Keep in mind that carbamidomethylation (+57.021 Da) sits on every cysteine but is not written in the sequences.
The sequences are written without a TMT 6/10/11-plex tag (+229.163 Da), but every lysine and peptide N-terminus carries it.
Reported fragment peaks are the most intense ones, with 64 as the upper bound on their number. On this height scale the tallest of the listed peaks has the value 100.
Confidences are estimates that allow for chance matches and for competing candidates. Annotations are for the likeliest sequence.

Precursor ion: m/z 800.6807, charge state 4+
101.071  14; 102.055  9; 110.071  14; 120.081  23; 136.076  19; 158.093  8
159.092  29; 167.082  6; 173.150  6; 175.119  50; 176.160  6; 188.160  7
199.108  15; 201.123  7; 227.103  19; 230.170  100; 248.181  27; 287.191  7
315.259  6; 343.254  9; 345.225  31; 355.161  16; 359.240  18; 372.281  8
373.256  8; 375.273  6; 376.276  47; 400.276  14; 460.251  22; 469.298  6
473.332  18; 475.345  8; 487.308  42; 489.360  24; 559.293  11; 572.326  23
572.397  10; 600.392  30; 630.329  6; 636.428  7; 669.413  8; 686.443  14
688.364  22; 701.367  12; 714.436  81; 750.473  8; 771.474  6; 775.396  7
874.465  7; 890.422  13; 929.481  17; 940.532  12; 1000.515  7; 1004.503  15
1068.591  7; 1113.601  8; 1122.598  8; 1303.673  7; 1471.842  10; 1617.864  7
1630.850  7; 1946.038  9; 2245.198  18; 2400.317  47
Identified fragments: y1 +R 175.119; y3 +AV 345.225; y4 +D 460.251; y6 +ID 688.364; y8 +SD 890.422; y12 1617.864; y15 +SQL 1946.038; b1 +G 287.191; b2 +I 400.276; b3 +S 487.308; b4 +L 600.392; b5 +N 714.436; b7 +PE 940.532; b8 +Q 1068.591; y1-NH3 158.093; b3-H2O 469.298; a2 372.281; a4 572.397; a5 686.443; int. PEQ 355.161; immonium Q 101.071; immonium E 102.055; immonium W 159.092; intact tag 230.170
Top candidate: GISLNPEQWSQLKEQISDIDDAVR [almost certain]
Chemical formula: C134[13C]8H229N35[15N]2O46
Cleavages seen: 14 of 23
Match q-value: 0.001
Source protein: Activated RNA polymerase II transcriptional coactivator p15 (SUB1, P53999)
Residues the ladder does not order: P6-E7, S10-L12, K13-I16, S17-D18, I19-D20, A22-V23

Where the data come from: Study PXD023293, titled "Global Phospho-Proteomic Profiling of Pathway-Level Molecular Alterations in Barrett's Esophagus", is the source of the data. The sample material stems from Homo sapiens. Recorded for this sample: material: esophageal biopsy; multiplexed: Barrett's esophagus, paired adjacent normal and non-Barrett's control biopsies. The protease here was trypsin. Data were collected on Q Exactive HF-X. Fragment m/z values are singly charged equivalents where a charge could be assigned, and as recorded otherwise.